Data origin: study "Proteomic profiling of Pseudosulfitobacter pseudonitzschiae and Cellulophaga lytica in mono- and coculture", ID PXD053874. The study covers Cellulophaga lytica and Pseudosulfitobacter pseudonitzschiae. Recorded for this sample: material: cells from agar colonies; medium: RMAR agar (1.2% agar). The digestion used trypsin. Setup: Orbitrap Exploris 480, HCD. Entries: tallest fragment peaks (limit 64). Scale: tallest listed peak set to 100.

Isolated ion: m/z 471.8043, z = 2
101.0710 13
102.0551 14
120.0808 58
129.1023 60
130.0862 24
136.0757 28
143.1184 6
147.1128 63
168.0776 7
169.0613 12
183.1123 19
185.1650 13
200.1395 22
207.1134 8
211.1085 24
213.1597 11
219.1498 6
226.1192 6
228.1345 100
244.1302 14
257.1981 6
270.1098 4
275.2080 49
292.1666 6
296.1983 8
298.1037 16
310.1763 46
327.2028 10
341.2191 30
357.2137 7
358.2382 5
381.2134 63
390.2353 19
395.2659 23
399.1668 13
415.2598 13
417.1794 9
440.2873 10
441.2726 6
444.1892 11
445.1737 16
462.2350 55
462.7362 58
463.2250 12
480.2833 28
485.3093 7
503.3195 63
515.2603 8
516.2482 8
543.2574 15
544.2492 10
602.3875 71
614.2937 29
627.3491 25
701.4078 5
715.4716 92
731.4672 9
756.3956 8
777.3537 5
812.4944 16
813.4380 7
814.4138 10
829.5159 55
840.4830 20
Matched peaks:
m/z 147.11: y(1)
m/z 275.21: y(2)
m/z 390.24: y(3)
m/z 503.32: y(4)
m/z 602.39: y(5)
m/z 715.47: y(6)
m/z 358.24: y(6)^2+
m/z 829.52: y(7)
m/z 415.26: y(7)^2+
m/z 228.13: b(2)
m/z 341.22: b(3)
m/z 440.29: b(4)
m/z 129.10: y(1)-H2O
m/z 130.09: y(1)-NH3
m/z 257.20: y(2)-H2O
m/z 485.31: y(4)-H2O
m/z 812.49: y(7)-NH3
m/z 211.11: b(2)-NH3
m/z 200.14: a(2)
m/z 185.17: internal-LV-CO
m/z 213.16: internal-LV
m/z 244.13: internal-DK
m/z 327.20: internal-NLV
m/z 357.21: internal-IDK
m/z 441.27: internal-LVID
Match: LNLVIDKK (99%)
Mods: none
Chemical formula: C43H79N11O12
Error: +3.3 ppm
Explained intensity: 53%
Bond coverage: 7 of 7
From protein: histidine kinase (Celly_0590, F0RAN2)
Observed mass: 941.594 Da
Residues the ladder does not order: none
Likely interfering peptide: QGEFVAYK, 2+, precursor 471.24. Ions: y(2) 310.18, y(3) 381.21, y(4) 480.28, y(5) 627.35, y(6) 756.40